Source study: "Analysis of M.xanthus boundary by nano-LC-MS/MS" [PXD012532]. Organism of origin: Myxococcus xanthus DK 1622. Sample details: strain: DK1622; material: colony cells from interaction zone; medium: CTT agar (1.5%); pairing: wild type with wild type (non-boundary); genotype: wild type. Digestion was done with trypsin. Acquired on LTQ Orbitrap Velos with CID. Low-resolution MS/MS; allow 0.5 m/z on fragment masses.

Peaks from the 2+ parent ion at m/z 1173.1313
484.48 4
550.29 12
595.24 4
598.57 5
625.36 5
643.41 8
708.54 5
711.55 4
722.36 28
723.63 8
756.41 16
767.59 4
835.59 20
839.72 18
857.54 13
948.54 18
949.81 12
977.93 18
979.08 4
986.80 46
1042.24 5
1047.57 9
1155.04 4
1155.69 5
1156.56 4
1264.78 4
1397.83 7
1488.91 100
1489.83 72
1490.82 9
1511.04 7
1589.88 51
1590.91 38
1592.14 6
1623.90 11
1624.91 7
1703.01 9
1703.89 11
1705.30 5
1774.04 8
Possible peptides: {"IMEPTALTPQSEVLLGDYVLR": 0.99}
Formula: C105H173N25O33S; Calculated mass: 2344.2348 Da; Mass error: +5.6 ppm; Matched intensity: 86%; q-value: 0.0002; Taxon: Myxococcus xanthus; Stretches of unproven order: I1-E3, P4-T5, P9-E12, G16-D17, Y18-R21
Explained peaks: y4 = 550.29, b6-H2O = 625.36, b6 = 643.41, y6 = 722.36, b7 = 756.41, y7 = 835.59, b8-H2O = 839.72, b8 = 857.54, y8 = 948.54, y18-H2O++ = 977.93, y18++ = 986.80, y19-H2O++ = 1042.24, y9 = 1047.57, b13 = 1397.83, y13 = 1488.91, y13 13C = 1489.83, b14 = 1511.04, y14 = 1589.88, y14 13C = 1590.91, b15 = 1623.90, b15 13C = 1624.91, y15 = 1703.01, y15 13C = 1703.89, y16 = 1774.04